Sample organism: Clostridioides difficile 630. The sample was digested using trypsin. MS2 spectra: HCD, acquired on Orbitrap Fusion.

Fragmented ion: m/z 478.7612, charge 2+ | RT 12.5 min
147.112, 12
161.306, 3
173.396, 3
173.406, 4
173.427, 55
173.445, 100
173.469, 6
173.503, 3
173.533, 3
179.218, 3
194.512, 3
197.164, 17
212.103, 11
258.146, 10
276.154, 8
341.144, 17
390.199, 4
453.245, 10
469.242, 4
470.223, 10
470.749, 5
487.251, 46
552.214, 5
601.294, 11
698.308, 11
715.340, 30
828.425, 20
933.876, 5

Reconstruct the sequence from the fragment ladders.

In neutral form, the 2+ precursor at m/z 478.7612 has a mass of 955.508 Da.

y series, C-terminal residue first, counted from water plus a proton (19.018):
y1 147.112: +128.094 = K
y2 276.154: +129.042 = E
y3 390.199: +114.045 = N
y4 487.251: +97.052 = P
y5 601.294: +114.043 = N
y6 715.340: +114.046 = N
y7 828.425: +113.085 = L/I
Step from the last y ion to MH+: 128.09 = K

Assigned peptide KINNPNEK, theoretical mass 955.509 Da. The mass differences alone cannot distinguish L from I.

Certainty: 99%
Fragment annotation: 147.112 y1 | 276.154 y2 | 390.199 y3 | 487.251 y4 | 601.294 y5 | 715.340 y6 | 828.425 y7 | 258.146 y2-H2O | 469.242 y4-H2O | 470.223 y4-NH3 | 698.308 y6-NH3 | 453.245 b4-NH3 | 212.103 internal-NP | 341.144 internal-PNE